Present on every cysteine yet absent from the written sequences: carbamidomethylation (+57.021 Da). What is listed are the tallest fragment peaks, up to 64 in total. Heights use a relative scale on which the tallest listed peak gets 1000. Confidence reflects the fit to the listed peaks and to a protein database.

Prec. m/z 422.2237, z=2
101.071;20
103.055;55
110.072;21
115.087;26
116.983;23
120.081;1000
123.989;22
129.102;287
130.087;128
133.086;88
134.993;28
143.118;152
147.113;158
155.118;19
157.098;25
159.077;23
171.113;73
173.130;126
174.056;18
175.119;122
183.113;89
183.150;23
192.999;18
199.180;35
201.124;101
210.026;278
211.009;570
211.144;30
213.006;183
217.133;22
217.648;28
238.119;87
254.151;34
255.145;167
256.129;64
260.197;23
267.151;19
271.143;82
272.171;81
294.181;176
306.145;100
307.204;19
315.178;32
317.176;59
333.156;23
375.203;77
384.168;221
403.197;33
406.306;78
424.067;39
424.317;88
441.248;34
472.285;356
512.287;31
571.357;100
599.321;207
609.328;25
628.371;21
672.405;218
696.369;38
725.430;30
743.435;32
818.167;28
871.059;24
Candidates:
  FPSAFFK (prob. 99%)
PTMs: none
Monoisotopic mass: 842.4327 Da
Mass error: +0.2 ppm
Intensity explained: 38%
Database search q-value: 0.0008
Protein match: Dedicator of cytokinesis protein 11 (Dock11, A2AF47)
Residues: 1467-1473
Organism: Mus musculus
Order not fixed by the main ion series: none
Ions assigned:
120.081: imm F
129.102: y1-H2O
130.087: y1-NH3
147.113: y1
217.133: a2
238.119: internal-PSA-H2O
256.129: internal-PSA
294.181: y2
306.145: internal-SAF
375.203: a4
403.197: b4
441.248: y3
512.287: y4
599.321: y5
696.369: y6

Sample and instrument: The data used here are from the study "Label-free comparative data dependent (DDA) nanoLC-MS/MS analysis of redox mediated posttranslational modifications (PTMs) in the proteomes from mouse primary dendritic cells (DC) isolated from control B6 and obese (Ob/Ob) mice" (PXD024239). The analysed material came from Mus musculus. The protease here was trypsin. Recorded on Q Exactive HF.